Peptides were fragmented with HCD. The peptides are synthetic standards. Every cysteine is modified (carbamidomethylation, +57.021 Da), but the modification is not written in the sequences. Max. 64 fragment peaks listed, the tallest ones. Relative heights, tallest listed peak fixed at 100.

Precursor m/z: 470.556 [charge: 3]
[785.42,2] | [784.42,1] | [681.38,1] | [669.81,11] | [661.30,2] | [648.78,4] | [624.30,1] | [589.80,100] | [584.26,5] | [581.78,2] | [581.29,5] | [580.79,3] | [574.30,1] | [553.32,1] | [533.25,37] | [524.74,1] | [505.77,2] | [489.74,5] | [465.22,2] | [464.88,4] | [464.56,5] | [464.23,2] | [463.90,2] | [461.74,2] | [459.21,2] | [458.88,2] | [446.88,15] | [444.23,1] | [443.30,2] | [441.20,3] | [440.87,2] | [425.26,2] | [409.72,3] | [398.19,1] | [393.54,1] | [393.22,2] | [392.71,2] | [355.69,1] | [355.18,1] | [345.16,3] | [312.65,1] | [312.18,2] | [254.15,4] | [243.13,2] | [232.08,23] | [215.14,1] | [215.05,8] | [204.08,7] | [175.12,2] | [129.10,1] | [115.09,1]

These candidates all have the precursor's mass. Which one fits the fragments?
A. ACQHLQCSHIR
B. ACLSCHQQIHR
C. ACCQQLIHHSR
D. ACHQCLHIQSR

Pick B, ACLSCHQQIHR. Matches (b and y ions) = 5 for A, 12 for B, 4 for C and 4 for D.

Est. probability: 99%
Peak identities: 175.12: y1, 312.18: y2, 425.26: y3, 553.32: y4, 681.38: y5, 409.72: y6²⁺, 489.74: y7²⁺, 533.25: y8²⁺, 589.80: y9²⁺, 393.54: y9³⁺, 669.81: y10²⁺, 446.88: y10³⁺, 232.08: b2, 345.16: b3, 524.74: y8-NH3²⁺, 580.79: y9-H2O²⁺, 581.29: y9-NH3²⁺, 661.30: y10-NH3²⁺, 204.08: a2, 464.56: prec-H2O³⁺, 464.88: prec-NH3³⁺